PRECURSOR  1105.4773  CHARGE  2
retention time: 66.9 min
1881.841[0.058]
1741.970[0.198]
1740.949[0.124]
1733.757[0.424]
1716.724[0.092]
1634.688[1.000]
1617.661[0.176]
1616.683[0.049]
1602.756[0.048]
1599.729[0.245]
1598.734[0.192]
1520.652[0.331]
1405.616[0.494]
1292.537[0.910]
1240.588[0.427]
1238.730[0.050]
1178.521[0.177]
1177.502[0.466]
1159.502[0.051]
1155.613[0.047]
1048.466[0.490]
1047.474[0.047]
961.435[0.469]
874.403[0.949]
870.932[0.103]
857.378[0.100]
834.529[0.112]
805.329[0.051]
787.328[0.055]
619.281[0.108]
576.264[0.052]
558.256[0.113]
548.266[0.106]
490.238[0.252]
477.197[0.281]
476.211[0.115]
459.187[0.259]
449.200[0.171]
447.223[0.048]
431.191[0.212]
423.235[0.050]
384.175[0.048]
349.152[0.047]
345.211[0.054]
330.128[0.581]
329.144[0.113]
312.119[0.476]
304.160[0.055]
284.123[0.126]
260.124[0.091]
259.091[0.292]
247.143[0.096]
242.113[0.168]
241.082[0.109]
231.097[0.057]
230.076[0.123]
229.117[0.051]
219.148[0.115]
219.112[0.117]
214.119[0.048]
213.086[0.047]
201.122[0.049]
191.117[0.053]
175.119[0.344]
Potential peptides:
  EEAFVNDIDESSPGTEWER - 0.99
Calculated monoisotopic mass: 2208.9447 Da
Precursor error: -2.1 ppm
Source protein: Clathrin light chain A (CLTA, P09496)
Species: Homo sapiens
Observed mass: 2208.940 Da
Residues the ladder does not order: P13-T15
Explained peaks:
- 175.119: y1
- 191.117: AF-CO internal
- 201.122: DI-CO internal
- 214.119: VN internal
- 219.112: AF internal
- 219.148: FV-CO internal
- 229.117: DI internal
- 230.076: ND internal
- 231.097: a2
- 241.082: b2-H2O
- 242.113: SPG internal
- 247.143: FV internal
- 259.091: b2
- 304.160: y2
- 312.119: b3-H2O
- 329.144: VND internal
- 330.128: b3
- 447.223: EAFV internal
- 449.200: a4
- 459.187: b4-H2O
- 476.211: FVND internal
- 477.197: b4
- 490.238: y3
- 548.266: a5
- 558.256: b5-H2O
- 576.264: b5
- 619.281: y4
- 787.328: b7-H2O
- 805.329: b7
- 857.378: y7-NH3
- 874.403: y7
- 961.435: y8
- 1048.466: y9
- 1159.502: y10-H2O
- 1177.502: y10
- 1292.537: y11
- 1405.616: y12
- 1520.652: y13
- 1616.683: y14-H2O
- 1617.661: y14-NH3
- 1634.688: y14
- 1716.724: y15-NH3
- 1733.757: y15

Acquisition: The material is from Homo sapiens. Recorded for this sample: clinical group: rheumatoid arthritis; material: CD4+ T cells; treatment: tocilizumab; time: 4 months; method: LC-MS/MS Q Exactive. Fragmented using HCD.